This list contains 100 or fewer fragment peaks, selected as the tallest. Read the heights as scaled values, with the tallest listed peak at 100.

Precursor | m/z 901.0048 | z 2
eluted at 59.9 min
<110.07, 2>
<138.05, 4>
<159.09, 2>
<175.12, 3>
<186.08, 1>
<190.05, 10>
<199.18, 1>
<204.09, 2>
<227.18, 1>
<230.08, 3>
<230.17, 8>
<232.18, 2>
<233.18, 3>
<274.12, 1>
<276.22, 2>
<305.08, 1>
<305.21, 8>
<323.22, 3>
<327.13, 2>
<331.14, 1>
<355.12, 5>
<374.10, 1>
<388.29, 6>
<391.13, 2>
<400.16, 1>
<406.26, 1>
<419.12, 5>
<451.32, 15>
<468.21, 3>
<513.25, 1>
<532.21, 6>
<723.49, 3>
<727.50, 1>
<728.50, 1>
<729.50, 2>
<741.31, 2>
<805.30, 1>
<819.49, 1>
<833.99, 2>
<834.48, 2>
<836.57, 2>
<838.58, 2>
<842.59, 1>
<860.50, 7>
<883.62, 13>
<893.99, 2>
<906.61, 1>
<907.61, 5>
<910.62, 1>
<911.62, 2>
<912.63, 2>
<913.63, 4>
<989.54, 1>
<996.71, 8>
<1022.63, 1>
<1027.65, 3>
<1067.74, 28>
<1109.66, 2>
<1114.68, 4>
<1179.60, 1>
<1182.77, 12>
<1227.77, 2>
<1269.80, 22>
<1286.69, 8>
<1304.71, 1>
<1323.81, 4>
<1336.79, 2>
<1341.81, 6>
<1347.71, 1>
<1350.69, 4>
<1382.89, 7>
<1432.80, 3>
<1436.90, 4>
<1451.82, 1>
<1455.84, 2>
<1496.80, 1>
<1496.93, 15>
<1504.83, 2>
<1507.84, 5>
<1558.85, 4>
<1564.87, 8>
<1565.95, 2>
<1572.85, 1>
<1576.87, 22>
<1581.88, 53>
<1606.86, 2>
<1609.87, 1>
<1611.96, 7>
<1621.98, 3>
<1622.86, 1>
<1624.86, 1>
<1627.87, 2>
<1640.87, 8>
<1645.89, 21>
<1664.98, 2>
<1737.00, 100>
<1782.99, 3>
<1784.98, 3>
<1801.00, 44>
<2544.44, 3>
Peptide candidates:
1. [Acetyl]-M[Oxidation]DNLSDALK[TMTpro]K[TMTpro]	very strong
Elemental formula: C65[13C]14H135N15[15N]4O25S | Monoisotopic mass: 1799.9948 Da | Error: +0.1 ppm | Share of listed intensity explained: 37% | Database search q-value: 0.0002 | Species: Rattus norvegicus | Measured neutral mass: 1799.995 Da | Order not fixed by the main ion series: none
Fragment assignments: {"451.32": "y1", "883.62": "y2", "996.71": "y3", "1067.74": "y4", "1182.77": "y5", "1269.80": "y6", "1382.89": "y7", "1496.93": "y8", "1611.96": "y9", "190.05": "b1", "305.08": "b2", "419.12": "b3", "532.21": "b4", "805.30": "b7", "1350.69": "b9", "355.12": "b3-CH4SO", "468.21": "b4-CH4SO", "741.31": "b7-CH4SO", "1286.69": "b9-CH4SO", "391.13": "a3", "1801.00": "precursor", "305.21": "cleaved tag"}

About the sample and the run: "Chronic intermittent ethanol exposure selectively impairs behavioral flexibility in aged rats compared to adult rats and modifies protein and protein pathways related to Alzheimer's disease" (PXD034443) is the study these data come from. Species: Rattus norvegicus. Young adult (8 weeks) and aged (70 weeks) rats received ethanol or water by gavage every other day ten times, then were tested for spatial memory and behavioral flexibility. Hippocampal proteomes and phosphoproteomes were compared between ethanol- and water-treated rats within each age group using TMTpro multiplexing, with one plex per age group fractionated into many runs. The sample: material: hippocampus; time: young adult (8 weeks old at start); tmt mix: ethanol gavage and water gavage rats; fraction: 23. Digested with trypsin. Tandem mass spectra were obtained on Q Exactive HF.